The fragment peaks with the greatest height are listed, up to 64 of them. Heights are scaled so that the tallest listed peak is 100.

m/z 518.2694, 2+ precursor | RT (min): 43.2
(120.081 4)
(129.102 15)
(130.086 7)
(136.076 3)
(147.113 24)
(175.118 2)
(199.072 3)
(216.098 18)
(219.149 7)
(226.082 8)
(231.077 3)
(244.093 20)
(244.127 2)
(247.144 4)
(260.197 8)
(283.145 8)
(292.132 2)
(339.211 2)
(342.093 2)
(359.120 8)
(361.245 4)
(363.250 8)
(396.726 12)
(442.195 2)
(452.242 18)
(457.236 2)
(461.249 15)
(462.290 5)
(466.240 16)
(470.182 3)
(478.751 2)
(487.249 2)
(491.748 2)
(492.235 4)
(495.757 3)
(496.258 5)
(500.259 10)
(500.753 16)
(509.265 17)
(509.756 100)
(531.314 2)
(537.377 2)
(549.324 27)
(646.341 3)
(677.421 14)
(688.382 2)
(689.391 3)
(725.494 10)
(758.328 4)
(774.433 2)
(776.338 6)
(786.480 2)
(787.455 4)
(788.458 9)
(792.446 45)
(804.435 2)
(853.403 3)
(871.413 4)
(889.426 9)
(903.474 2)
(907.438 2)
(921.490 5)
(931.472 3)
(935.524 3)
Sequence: NEDKSTTLK (near certain, 99%)
Molecular formula: C42H74N12O18 | Precursor mass error: -0.2 ppm | Share of listed intensity explained: 72% | Bonds covered: 8 of 8 | Measured neutral mass: 1034.524 Da | Residues whose order the peaks leave open: none
Peak identities:
y1-H2O 129.102
y1-NH3 130.086
y1 147.113
a2 216.098
b2-H2O 226.082
b2 244.093
internal-DK 244.127
y2 260.197
y6^2+ 339.211
b3-NH3 342.093
b3 359.120
y3 361.245
y7^2+ 396.726
y8-H2O^2+ 452.242
y8^2+ 461.249
y4 462.290
prec-H2O^2+ 509.265
prec-NH3^2+ 509.756
y5-H2O 531.314
y5 549.324
y6 677.421
b7-H2O 758.328
y7-H2O 774.433
b7 776.338
y7 792.446
b8-H2O 871.413
b8 889.426
y8-H2O 903.474
y8 921.490

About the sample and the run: The method of fragmentation was HCD. These are synthetic peptides, not a digest.